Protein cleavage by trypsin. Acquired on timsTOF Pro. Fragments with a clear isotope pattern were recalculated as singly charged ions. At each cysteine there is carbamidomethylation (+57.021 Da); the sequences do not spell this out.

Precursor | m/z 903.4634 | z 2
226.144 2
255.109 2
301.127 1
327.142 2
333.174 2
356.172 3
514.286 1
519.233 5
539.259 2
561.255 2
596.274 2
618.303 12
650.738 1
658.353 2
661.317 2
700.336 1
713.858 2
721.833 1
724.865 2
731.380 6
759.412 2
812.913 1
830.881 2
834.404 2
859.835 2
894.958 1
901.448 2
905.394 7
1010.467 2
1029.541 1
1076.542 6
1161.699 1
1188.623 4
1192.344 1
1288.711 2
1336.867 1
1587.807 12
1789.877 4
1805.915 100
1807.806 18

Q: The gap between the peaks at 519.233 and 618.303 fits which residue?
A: The residue mass of valine (V) is 99.068, which matches the gap of 99.070.

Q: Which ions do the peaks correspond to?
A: y3 (333.174); b3 (356.172); b4 (519.233); y5 (561.255); b5 (618.303); b6 (731.380); y7 (759.412); precursor-NH3 2+ (894.958); b8-H2O (901.448); y11 (1188.623); y14 (1587.807); precursor (1805.915)

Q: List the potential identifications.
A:
#1 FAHYVITSQVVNNADK [99%]